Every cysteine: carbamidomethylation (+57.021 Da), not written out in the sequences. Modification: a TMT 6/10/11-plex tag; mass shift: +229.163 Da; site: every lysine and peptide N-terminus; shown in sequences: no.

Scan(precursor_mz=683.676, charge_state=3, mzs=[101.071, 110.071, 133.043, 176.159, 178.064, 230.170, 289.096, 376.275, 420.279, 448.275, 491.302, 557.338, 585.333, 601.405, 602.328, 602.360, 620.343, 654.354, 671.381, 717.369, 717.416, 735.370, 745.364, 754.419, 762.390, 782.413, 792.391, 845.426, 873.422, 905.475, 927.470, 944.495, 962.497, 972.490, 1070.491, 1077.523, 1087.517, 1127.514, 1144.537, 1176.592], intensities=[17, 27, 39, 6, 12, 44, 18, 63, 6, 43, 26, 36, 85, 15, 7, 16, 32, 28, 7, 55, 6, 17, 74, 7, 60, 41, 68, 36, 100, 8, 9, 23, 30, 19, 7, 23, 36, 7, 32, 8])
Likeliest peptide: AFHCQVDGLGDEDK
Estimated confidence: near certain
Mods: only the fixed ones | Chemical formula: C82[13C]8H139N21[15N]2O29S | Cleavages seen: 12 of 13 | Organism: Nematostella vectensis | Observed mass: 2048.006 Da | Order not fixed by the main ion series: A1-F2
Ion assignments: {"Imm-Q": 101.07, "Imm-H": 110.07, "Imm-C(cam)": 133.04, "whole tag": 230.17, "internal-CQ": 289.10, "y1": 376.28, "a2": 420.28, "b2": 448.28, "y2": 491.30, "a3": 557.34, "b3": 585.33, "y3-18": 602.33, "y3": 620.34, "a4": 717.37, "y4": 735.37, "b4": 745.36, "y5": 792.39, "a5": 845.43, "b5": 873.42, "y6": 905.48, "y7-18": 944.50, "y7": 962.50, "b6": 972.49, "b7-17": 1070.49, "y8": 1077.52, "b7": 1087.52, "b8-17": 1127.51, "b8": 1144.54, "y9": 1176.59}

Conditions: The sample under study is from Nematostella vectensis. Digest: trypsin. Acquisition instrument: Q Exactive.